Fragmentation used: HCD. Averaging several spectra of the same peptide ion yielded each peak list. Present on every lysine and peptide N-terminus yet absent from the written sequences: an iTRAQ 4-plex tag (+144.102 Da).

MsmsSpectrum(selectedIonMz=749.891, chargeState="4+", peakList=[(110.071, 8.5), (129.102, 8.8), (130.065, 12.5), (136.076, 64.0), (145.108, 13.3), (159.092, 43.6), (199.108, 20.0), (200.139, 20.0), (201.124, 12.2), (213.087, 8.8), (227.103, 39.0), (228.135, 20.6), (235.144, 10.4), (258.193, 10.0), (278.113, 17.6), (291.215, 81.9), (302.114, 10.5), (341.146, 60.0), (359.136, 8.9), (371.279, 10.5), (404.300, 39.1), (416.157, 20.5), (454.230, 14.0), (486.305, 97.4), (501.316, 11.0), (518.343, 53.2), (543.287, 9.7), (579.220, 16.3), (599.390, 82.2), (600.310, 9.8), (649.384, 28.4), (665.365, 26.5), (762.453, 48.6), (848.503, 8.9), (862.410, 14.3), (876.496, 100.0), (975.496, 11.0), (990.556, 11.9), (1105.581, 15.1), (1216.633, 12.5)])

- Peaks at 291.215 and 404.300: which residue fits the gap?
  Delta = 113.085; match: leucine or isoleucine (L/I) (residue mass 113.084).

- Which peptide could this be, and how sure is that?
  LIDIYNPENIVYGGWDINNMNLK [0.99]

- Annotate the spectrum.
  y1 +K at 291.215, y2 +L at 404.300, y3 +N at 518.343, y4 +M at 649.384, y7 +INN at 990.556, y8 +D at 1105.581, b1 +L at 258.193, b2 +I at 371.279, b3 +D at 486.305, b4 +I at 599.390, b5 +Y at 762.453, b6 +N at 876.496, b9 +PEN at 1216.633, y3-NH3 at 501.316, a6 at 848.503, int(PE-CO) at 199.108, int(NI-CO) at 200.139, int(PE) at 227.103, int(NI) at 228.135, int(YN) at 278.113, int(WD) at 302.114, int(NPE) at 341.146, int(GWD) at 359.136, int(GGWD) at 416.157, int(PENI) at 454.230, immonium Y at 136.076, immonium W at 159.092, cleaved tag at 145.108

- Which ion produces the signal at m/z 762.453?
  The peak at m/z 762.453 belongs to b5, i.e. the first 5 residues (LIDIY), charge 1+.

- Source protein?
  Inositol-3-phosphate synthase 1 (INO1, Q8I3Y8), residues 148 to 170.